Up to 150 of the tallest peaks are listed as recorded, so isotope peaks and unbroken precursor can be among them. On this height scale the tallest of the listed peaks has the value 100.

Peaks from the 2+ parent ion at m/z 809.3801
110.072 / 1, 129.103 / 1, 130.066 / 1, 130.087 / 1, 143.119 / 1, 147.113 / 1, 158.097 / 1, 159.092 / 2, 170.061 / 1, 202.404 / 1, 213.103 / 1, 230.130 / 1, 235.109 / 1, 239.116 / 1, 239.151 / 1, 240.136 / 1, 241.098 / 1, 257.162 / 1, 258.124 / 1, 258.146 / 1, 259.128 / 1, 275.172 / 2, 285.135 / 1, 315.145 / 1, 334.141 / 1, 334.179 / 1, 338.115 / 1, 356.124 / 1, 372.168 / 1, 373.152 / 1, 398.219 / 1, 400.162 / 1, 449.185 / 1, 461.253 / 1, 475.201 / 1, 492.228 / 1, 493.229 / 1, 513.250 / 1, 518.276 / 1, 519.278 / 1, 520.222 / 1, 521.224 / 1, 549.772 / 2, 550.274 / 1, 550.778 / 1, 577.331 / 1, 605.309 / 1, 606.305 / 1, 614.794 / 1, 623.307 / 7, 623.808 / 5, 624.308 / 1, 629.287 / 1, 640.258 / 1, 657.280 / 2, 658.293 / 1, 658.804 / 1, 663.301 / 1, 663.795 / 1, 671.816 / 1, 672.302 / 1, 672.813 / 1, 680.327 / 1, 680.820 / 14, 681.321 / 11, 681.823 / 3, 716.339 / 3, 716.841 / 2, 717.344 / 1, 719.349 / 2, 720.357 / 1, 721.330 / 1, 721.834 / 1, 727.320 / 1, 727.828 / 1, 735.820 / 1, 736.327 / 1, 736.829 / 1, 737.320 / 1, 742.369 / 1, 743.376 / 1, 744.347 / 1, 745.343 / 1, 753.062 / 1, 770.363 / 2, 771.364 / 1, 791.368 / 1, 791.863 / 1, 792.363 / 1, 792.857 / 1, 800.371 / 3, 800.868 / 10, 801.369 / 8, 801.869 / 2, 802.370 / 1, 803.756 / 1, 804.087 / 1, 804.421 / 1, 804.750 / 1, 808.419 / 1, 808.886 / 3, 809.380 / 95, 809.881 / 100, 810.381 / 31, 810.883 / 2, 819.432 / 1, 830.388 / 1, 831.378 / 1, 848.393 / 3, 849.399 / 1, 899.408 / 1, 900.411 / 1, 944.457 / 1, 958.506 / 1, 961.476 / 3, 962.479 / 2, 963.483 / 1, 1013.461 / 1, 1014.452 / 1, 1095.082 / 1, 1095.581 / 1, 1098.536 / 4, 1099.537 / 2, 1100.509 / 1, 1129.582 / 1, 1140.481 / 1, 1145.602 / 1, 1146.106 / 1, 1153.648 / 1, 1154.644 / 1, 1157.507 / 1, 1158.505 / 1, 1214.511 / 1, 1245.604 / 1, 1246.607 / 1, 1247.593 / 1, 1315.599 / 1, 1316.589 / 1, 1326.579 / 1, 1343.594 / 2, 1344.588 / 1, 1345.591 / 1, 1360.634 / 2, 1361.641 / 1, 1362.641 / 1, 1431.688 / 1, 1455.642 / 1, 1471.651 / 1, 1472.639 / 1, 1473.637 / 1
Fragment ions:
110.07: imm. H
129.10: y1-H2O
130.09: y1-NH3
147.11: y1
159.09: imm. W
230.13: a2
257.16: y2-H2O
258.12: b2
258.15: y2-NH3
259.13: b2 iso1
275.17: y2
285.14: internal FH
315.15: internal WQ
334.14: internal AN[+0.9840]F
356.12: b3-NH3
372.17: internal GWQ
373.15: b3
398.22: internal FHL
400.16: internal N[+0.9840]FH
461.25: y3
492.23: a4
493.23: a4 iso1
513.25: internal N[+0.9840]FHL
518.28: y4
519.28: y4 iso1
520.22: b4
521.22: b4 iso1
549.77: y9²⁺
550.27: y9²⁺ iso1
550.78: y9²⁺ iso2
605.31: y5
614.79: y10-NH3²⁺
623.31: y10²⁺
623.81: y10²⁺ iso1
624.31: y10²⁺ iso2
629.29: a5
640.26: b5-NH3
657.28: b5
671.82: y11-H2O²⁺
672.30: b11²⁺
680.82: y11²⁺
681.32: y11²⁺ iso1
681.82: y11²⁺ iso2
716.34: y12²⁺
716.84: y12²⁺ iso1
717.34: y12²⁺ iso2
719.35: y6
720.36: y6 iso1
727.32: b12-H2O²⁺
727.83: b12-H2O²⁺ iso1
736.33: b12²⁺
736.83: b12²⁺ iso1
742.37: a6
743.38: a6 iso1
770.36: b6
771.36: b6 iso1
800.37: prec-H2O²⁺
800.87: prec-NH3²⁺
801.37: prec-NH3²⁺ iso1
801.87: prec-NH3²⁺ iso2
802.37: prec-NH3²⁺ iso3
809.38: prec²⁺
809.88: prec²⁺ iso1
810.38: prec²⁺ iso2
810.88: prec²⁺ iso3
830.39: y7-H2O
848.39: y7
849.40: y7 iso1
899.41: b7
900.41: b7 iso1
944.46: y8-NH3
961.48: y8
962.48: y8 iso1
963.48: y8 iso2
1013.46: b8
1098.54: y9
1099.54: y9 iso1
1140.48: b10-NH3
1157.51: b10
1158.51: b10 iso1
1245.60: y10
1246.61: y10 iso1
1315.60: a11
1343.59: b11
1344.59: b11 iso1
1345.59: b11 iso2
1360.63: y11
1361.64: y11 iso1
1362.64: y11 iso2
1471.65: b12
Best match: WAN[+0.9840]FHLENSGWQK (prob. 99%)
Monoisotopic mass: 1616.7372 Da
Precursor error: +5.2 ppm
Backbone bonds with an ion: 12 of 12
Residues whose order the peaks leave open: none

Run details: Taxonomy: Homo sapiens. Proteins were cut into peptides with trypsin. The fragments were produced by HCD.